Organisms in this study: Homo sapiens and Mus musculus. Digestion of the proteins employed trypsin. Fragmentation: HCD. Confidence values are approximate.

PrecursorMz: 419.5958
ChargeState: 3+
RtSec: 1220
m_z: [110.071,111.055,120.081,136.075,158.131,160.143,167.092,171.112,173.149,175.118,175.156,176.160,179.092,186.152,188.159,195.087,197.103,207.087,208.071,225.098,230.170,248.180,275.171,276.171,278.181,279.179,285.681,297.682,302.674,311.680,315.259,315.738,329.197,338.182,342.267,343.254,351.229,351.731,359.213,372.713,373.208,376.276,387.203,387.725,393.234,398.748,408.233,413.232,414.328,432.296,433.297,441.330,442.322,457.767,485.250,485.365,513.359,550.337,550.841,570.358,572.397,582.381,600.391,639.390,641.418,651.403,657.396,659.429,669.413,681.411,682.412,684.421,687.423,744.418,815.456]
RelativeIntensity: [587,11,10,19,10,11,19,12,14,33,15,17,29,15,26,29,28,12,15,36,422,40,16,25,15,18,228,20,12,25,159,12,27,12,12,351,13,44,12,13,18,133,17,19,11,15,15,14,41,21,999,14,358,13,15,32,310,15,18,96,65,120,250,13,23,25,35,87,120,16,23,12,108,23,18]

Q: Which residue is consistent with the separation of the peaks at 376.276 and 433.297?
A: The observed gap, 57.021, agrees with the residue mass of glycine (G), 57.021.

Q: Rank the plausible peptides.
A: (+229.16)-IVASSHGK(+229.16), probability 0.99

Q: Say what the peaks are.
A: 376.276 is y1 | 433.297 is y2 | 570.358 is y3 | 285.681 is y3(2+) | 329.197 is y4(2+) | 744.418 is y5 | 372.713 is y5(2+) | 815.456 is y6 | 408.233 is y6(2+) | 457.767 is y7(2+) | 343.254 is b1 | 442.322 is b2 | 513.359 is b3 | 600.391 is b4 | 687.423 is b5 | 582.381 is b4-18 | 669.413 is b5-18 | 315.259 is a1 | 414.328 is a2 | 485.365 is a3 | 572.397 is a4 | 659.429 is a5 | 167.092 is internal HG-28 | 171.112 is internal VA | 195.087 is internal HG | 197.103 is internal SH-28 | 207.087 is internal SH-18 | 225.098 is internal SH | 110.071 is immonium H | 230.170 is tag ion